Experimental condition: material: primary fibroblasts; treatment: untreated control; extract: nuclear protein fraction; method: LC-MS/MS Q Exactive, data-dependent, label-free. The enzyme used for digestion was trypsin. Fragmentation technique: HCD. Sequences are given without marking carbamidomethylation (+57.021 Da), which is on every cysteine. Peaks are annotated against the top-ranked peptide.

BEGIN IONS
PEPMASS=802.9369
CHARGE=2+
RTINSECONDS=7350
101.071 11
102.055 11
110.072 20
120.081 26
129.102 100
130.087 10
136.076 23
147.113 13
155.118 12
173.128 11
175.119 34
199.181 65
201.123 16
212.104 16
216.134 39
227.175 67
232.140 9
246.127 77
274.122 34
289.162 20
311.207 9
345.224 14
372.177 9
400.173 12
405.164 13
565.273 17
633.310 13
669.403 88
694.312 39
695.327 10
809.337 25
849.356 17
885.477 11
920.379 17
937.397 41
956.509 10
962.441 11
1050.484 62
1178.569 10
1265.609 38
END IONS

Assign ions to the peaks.
175.119 (y1 +R), 289.162 (y2 +N), 565.273 (y4 +FE), 694.312 (y5 +E), 809.337 (y6 +D), 937.397 (y7 +Q), 1050.484 (y8 +L), 1178.569 (y9 +K), 1265.609 (y10 +S), 633.310 (y10^2), 227.175 (b2 +LL), 920.379 (y7-NH3), 199.181 (a2), 173.128 (internal IS-CO), 201.123 (internal IS), 216.134 (internal SK), 101.071 (immonium Q), 102.055 (immonium E), 120.081 (immonium F)

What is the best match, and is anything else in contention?
1. LLISKLQDEFENR	99%

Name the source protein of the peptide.
Eukaryotic translation initiation factor 4 gamma 2 (EIF4G2, P78344), residues 166 to 178.

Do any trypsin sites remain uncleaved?
Missed after K5; count 1.

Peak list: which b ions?
b2.